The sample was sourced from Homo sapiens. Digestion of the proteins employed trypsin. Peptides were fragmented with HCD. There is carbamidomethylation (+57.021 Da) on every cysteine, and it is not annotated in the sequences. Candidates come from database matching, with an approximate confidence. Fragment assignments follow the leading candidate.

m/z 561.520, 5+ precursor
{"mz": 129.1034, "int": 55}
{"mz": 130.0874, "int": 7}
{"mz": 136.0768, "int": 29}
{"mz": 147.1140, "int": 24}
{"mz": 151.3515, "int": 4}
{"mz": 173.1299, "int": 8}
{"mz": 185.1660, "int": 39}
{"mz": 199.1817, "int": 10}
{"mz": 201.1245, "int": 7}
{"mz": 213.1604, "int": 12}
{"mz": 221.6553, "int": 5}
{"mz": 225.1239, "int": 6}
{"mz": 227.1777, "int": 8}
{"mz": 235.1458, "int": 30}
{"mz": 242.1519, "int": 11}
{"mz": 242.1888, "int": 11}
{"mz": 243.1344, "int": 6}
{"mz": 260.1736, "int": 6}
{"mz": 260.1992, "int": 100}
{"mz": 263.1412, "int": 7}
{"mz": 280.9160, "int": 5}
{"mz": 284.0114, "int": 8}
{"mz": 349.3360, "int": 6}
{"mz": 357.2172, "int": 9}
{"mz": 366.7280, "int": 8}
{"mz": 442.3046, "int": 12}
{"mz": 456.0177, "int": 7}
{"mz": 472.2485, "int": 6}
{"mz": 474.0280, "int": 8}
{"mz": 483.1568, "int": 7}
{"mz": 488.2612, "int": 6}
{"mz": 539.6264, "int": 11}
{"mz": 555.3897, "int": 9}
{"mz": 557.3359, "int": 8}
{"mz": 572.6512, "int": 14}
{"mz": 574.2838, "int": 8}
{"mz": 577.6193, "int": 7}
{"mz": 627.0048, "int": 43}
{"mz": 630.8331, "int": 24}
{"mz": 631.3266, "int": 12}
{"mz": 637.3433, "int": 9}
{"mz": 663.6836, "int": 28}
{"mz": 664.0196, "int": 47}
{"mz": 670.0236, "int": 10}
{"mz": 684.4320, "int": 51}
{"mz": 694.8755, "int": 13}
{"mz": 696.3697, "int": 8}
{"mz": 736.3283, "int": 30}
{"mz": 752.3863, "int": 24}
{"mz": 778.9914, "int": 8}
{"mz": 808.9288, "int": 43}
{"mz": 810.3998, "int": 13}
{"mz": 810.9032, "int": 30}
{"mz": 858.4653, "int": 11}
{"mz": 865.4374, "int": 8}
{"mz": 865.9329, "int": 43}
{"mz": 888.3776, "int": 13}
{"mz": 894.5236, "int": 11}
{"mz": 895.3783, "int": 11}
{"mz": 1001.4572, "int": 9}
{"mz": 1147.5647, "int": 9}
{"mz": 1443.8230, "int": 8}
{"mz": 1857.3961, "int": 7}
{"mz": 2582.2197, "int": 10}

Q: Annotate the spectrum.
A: {"y1+": 147.1140, "y2+": 260.1992, "y8++": 488.2612, "y10+": 1147.5647, "y10++": 574.2838, "y11++": 630.8331, "y12++": 694.8755, "y13++": 752.3863, "y14++": 808.9288, "y14+++": 539.6264, "y15++": 858.4653, "y15+++": 572.6512, "y16+++": 627.0048, "b2+": 242.1888, "b4+": 442.3046, "b4++": 221.6553, "b5+": 555.3897, "b6+": 684.4320, "y1-H2O+": 129.1034, "y1-NH3+": 130.0874, "y3-H2O+": 357.2172, "internal TV-CO": 173.1299, "internal VL-CO": 185.1660, "internal TV": 201.1245, "internal VL": 213.1604, "internal LE-H2O": 225.1239, "internal YV-CO": 235.1458, "internal LQ": 242.1519, "internal LE": 243.1344, "internal YV": 263.1412, "immonium Y": 136.0768}

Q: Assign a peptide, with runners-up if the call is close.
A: LKTVLELQYVLDKLGDDEVRTDLK [secure, 99%]

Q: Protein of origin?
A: Caprin-1 (CAPRIN1, Q14444), residues 146 to 169.

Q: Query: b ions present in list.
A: b2, b4, b5 and b6.

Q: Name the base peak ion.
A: The peak at m/z 260.1992 is assigned to y2+, which represents the last 2 residues (LK), charge 1+.

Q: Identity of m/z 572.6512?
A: m/z 572.6512 is identified as y15+++, representing the last 15 residues (VLDKLGDDEVRTDLK), charge 3+.